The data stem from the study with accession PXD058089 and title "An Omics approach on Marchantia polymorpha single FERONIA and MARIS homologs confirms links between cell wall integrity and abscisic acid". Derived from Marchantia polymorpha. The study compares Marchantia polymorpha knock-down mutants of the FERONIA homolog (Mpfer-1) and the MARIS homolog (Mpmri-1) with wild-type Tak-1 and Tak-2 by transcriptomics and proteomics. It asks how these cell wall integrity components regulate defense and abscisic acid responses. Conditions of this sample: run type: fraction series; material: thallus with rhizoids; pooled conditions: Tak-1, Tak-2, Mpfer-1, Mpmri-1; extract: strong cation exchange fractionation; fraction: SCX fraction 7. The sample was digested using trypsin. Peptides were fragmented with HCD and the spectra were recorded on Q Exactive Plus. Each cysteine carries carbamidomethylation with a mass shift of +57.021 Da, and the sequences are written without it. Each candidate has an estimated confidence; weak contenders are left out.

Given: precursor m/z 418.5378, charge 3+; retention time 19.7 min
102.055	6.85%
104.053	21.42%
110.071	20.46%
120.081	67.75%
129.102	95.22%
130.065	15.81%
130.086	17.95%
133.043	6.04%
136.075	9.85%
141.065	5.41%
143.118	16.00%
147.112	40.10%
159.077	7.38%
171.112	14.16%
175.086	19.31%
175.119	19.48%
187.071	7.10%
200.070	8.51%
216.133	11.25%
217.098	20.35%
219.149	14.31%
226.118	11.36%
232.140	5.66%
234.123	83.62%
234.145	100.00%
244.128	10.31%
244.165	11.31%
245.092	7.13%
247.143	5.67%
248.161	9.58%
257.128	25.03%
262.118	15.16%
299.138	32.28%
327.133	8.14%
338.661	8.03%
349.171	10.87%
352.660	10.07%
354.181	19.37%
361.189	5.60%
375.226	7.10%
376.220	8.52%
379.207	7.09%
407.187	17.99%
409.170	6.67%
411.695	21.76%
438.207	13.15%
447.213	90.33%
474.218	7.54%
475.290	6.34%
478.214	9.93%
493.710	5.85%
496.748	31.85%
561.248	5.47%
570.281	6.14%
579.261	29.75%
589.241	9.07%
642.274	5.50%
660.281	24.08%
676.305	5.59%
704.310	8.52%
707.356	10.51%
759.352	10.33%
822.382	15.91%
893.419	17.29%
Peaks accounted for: y1 147.112 | y2 234.145 | y3 349.171 | y4 478.214 | y5 579.261 | y6 707.356 | y6^2+ 354.181 | y7 822.382 | y7^2+ 411.695 | y8 893.419 | y8^2+ 447.213 | y9^2+ 496.748 | y10^2+ 570.281 | b2 262.118 | b3 361.189 | y1-18 129.102 | y1-17 130.086 | y2-18 216.133 | y5-18 561.248 | y8-18^2+ 438.207 | b2-17 245.092 | a2 234.123 | VA-28 internal 143.118 | AD-28 internal 159.077 | VA internal 171.112 | AD internal 187.071 | FV-28 internal 219.149 | DK internal 244.128 | FV internal 247.143 | DKTE internal 474.218 | imm E 102.055 | imm F 120.081
Proposed sequence: NFVADKTEDSK
Match confidence: very strong, 99%
Also possible: -
PTMs: none | Molecular formula: C53H84N14O21 | Calculated mass: 1252.5935 Da | Bond coverage: 10 of 10 | Measured neutral mass: 1252.592 Da | Stretches of unproven order: none